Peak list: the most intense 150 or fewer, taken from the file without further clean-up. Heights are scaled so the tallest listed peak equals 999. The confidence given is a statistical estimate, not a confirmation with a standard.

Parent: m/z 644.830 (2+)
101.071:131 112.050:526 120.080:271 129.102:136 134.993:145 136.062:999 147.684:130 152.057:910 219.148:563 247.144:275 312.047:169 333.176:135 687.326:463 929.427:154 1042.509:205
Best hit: FVLNQPEQADK (strong)
Modified residues: none | Formula: C57H89N15O19 | Share of listed intensity explained: 45% | Backbone bonds with an ion: 4 of 10 | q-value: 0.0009 | From protein: PTS system, trehalose-specific IIBC component (VC_0910, Q9KTJ2) | Position in protein: 38-48 | Neutral mass: 1287.645 Da | Residues the ladder does not order: F1-V2, N4-Q5, P6-Q8, A9-K11
Assignments:
* 219.15 = a2
* 687.33 = y6
* 247.14 = b2
* 120.08 = F immonium
* 1042.51 = y9
* 929.43 = y8
* 129.10 = y1-H2O
* 333.18 = y3
* 101.07 = Q immonium

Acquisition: Sample source (organism): Vibrio cholerae O1 biovar El Tor str. N16961. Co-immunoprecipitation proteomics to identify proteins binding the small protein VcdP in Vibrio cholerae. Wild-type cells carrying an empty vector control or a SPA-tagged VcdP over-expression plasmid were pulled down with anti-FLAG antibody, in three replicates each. Recorded for this sample: material: cell lysate immunoprecipitate; genotype: wild type with empty vector control; treatment: anti-FLAG pull-down; medium: LB; time: mid-log phase. Protease used: trypsin. Acquisition details: instrument Q Exactive Plus, fragmentation HCD.